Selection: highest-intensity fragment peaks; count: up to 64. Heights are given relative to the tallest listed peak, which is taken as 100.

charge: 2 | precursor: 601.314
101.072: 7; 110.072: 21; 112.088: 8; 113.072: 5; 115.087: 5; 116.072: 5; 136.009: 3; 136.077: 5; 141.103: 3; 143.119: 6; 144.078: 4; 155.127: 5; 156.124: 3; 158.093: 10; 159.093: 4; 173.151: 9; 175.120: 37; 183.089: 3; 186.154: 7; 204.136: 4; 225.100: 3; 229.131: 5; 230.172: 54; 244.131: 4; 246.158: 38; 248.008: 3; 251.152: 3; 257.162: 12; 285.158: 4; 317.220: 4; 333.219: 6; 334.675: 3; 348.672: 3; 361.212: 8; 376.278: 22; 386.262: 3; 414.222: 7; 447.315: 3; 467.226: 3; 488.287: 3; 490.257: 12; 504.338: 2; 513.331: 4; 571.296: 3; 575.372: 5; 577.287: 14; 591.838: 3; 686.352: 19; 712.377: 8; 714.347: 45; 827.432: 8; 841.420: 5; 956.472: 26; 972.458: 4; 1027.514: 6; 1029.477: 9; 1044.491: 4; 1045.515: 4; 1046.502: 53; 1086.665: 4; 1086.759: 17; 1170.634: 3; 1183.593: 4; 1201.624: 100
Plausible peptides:
1) (+229.16)-MESHLEAR [confident]
Mods: a TMT 6/10/11-plex tag on the N-terminus
Formula: C47[13C]4H85N14[15N]O16S
Intensity explained: 63%
Bonds covered: 7 of 7
Species: Cupriavidus necator
Order not shown by the fragments: none
Matched peaks:
110.072 imm. H
112.088 imm. R-NH3
158.093 y1-NH3
175.120 y1
229.131 y2-NH3
230.172 cleaved tag
246.158 y2
333.219 a1
348.672 b4-H2O++
361.212 b1
414.222 b5++
467.226 int. ESHL
488.287 y4
490.257 b2
577.287 b3
686.352 a4
712.377 y6
714.347 b4
827.432 b5
841.420 y7
956.472 b6
1027.514 b7
1201.624 p

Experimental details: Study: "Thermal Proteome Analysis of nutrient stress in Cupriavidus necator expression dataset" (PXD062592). The origin of the sample is Cupriavidus necator H16. Sample conditions: strain: H16; material: cells. Digestion protease: trypsin. Source instrument: Q Exactive. Multiply charged fragments may be listed at their singly charged m/z, since the data were charge-deconvoluted.